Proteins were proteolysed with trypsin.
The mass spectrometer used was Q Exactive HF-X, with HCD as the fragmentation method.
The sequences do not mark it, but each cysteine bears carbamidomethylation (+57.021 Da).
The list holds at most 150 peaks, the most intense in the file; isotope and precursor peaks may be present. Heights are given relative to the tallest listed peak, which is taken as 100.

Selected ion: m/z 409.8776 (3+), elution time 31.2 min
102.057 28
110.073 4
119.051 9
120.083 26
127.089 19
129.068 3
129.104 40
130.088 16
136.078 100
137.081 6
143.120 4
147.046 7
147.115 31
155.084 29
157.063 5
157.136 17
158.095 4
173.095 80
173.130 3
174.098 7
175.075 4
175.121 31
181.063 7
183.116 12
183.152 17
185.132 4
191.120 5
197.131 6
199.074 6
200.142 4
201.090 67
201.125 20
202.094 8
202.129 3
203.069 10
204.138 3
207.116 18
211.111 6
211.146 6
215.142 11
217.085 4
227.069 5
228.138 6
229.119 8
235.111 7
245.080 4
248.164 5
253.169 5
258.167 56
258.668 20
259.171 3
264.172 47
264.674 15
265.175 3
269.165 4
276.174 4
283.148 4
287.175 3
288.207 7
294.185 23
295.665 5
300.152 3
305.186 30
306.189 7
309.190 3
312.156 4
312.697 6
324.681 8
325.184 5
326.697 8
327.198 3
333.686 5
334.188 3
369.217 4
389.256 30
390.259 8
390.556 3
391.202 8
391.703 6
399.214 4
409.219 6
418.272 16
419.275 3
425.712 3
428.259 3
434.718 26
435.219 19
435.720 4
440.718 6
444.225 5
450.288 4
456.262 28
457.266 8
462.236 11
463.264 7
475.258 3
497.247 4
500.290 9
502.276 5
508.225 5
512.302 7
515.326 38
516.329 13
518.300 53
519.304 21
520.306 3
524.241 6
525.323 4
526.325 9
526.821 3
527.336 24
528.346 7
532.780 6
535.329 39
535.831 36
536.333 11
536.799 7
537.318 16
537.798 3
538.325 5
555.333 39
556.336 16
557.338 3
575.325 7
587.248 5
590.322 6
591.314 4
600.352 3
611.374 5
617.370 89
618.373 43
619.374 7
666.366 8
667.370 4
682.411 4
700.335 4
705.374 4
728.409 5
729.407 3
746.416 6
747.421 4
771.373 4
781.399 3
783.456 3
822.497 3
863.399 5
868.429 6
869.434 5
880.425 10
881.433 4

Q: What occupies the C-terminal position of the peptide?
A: Residue: lysine (K).

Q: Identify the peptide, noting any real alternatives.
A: YAINNKDDFK
Probability: 99%

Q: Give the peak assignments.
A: 136.078 -> imm(Y); 129.104 -> y1-H2O+; 147.115 -> y1+; 120.083 -> imm(F); 294.185 -> y2+; 207.116 -> a2+; 130.088 -> y1-NH3+; 462.236 -> b4+; 880.425 -> y7+; 391.202 -> y3-H2O+; 235.111 -> b2+; 532.780 -> y9++; 137.081 -> imm(Y) isotope; 440.718 -> y7++; 524.241 -> y4+; 444.225 -> b4-H2O+; 863.399 -> y7-NH3+; 881.433 -> y7+ isotope; 276.174 -> y2-H2O+

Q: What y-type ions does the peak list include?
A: y1, y2, y4, y7 and y9.

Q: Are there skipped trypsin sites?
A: 1, after K6.